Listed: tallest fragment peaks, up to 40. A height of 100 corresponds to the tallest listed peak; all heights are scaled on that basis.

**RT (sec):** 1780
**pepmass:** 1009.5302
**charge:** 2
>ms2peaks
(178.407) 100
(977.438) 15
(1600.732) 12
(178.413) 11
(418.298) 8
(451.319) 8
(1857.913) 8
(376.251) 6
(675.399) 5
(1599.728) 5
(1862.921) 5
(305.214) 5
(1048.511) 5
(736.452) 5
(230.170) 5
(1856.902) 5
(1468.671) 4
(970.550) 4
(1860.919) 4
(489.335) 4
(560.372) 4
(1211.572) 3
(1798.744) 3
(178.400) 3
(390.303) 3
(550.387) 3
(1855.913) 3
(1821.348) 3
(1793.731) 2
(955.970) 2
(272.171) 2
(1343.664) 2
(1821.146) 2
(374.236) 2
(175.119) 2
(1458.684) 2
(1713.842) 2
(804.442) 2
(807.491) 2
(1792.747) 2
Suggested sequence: (tmtpro)-AIADEEDYAGEVK(tmtpro)
How sure: confident, 99%
Formula: C76[13C]14H142N16[15N]4O31
Precursor error: -2.1 ppm
Share of listed intensity explained: 23%
Bond coverage: 10 of 12
Protein match: Protein disulfide-isomerase A4 (PDIA4, P13667)
Species: Homo sapiens
Measured neutral mass: 2017.046 Da
Cleavage: one end was not made by the enzyme
Assigned peaks:
mz,ion
451.32,y1
550.39,y2
736.45,y4
807.49,y5
970.55,y6
1343.66,y9
1458.68,y10
376.25,b1
489.34,b2
560.37,b3
675.40,b4
804.44,b5
1048.51,b7
1211.57,b8
1468.67,b11
305.21,cleaved tag

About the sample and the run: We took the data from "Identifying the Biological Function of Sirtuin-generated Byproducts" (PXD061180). Source species: Homo sapiens. Sample details: strain: HCT116; material: cell lysate; extract: soluble fraction after 48-58 °C heat gradient; multiplexed treatments: water control, O-acetyl-ADP-ribose, ADP-ribose, nicotinamide, NAD, AMP (1 mM each). The proteins were cleaved with trypsin. The instrument was Orbitrap Fusion Lumos, and the fragmentation method was HCD.